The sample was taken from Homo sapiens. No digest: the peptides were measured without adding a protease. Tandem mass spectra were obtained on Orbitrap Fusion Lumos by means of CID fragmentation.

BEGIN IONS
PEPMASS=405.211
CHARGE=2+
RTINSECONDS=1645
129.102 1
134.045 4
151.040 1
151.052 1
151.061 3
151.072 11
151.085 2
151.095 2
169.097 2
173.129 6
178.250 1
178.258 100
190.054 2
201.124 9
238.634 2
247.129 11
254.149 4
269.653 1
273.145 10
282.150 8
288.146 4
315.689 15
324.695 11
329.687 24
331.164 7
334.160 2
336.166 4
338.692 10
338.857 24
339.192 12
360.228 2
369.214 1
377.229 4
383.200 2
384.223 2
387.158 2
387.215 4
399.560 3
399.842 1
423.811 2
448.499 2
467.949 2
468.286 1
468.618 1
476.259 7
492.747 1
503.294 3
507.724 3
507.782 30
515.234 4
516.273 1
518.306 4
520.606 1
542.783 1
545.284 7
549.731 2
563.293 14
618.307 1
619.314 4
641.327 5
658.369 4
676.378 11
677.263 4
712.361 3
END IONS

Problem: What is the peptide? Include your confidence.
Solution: PAVHASLD, fairly high

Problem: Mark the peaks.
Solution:
| m/z | ion |
|---|---|
| 134.05 | y1 |
| 247.13 | y2 |
| 334.16 | y3 |
| 641.33 | y6 |
| 712.36 | y7 |
| 169.10 | b2 |
| 476.26 | b5 |
| 238.63 | b5^2 |
| 563.29 | b6 |
| 282.15 | b6^2 |
| 676.38 | b7 |
| 338.69 | b7^2 |
| 151.09 | b2-H2O |
| 387.22 | b4-H2O |
| 545.28 | b6-H2O |
| 273.15 | b6-H2O^2 |
| 658.37 | b7-H2O |
| 329.69 | b7-H2O^2 |

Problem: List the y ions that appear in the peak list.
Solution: y1, y2, y3, y6 and y7.

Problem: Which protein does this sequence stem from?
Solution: Hemoglobin subunit alpha (HBA1, P69905), residues 120 to 127; it is shared, with other genes numbering 1.

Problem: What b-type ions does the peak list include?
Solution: b2, b5, b6 and b7.